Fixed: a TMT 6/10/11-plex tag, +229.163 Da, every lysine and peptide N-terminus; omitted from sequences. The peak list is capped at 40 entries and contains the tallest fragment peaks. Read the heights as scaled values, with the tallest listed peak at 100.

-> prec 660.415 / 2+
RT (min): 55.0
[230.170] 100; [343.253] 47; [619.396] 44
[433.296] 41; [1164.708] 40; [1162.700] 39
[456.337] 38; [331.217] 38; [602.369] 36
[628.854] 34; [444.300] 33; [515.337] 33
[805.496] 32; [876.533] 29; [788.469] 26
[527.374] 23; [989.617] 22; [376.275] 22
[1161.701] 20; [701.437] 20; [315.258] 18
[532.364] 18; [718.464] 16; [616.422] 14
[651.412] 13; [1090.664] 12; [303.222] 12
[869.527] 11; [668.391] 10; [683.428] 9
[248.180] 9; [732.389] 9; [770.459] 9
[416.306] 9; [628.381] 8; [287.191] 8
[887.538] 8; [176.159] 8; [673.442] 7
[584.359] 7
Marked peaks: 376.275 y1, 433.296 y2, 532.364 y3, 619.396 y4, 718.464 y5, 805.496 y6, 876.533 y7, 989.617 y8, 331.217 b1, 444.300 b2, 515.337 b3, 602.369 b4, 701.437 b5, 788.469 b6, 887.538 b7, 584.359 b4-H2O, 683.428 b5-H2O, 770.459 b6-H2O, 869.527 b7-H2O, 303.222 a1, 416.306 a2, 673.442 a5, 651.412 parent-H2O++, 230.170 tag ion
ID: TLASVSVGK (almost certain, 99%)
Molecular formula: C53[13C]8H108N12[15N]2O17 | Matched intensity: 64% | Backbone bonds with an ion: 8 of 8 | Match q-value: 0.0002 | Source protein: RE73736p (spoon, Q7KVW1) | Residues: 339-347

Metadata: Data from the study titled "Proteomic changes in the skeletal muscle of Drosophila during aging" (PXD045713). Organism of origin: Drosophila melanogaster. Recorded for this sample: run type: fraction series; strain: w1118; material: thorax (skeletal muscle), male; mixed conditions: age 1 week and 8 weeks; fraction: 5. Proteins were digested with trypsin. Peptides were fragmented with HCD and the spectra were recorded on Orbitrap Fusion.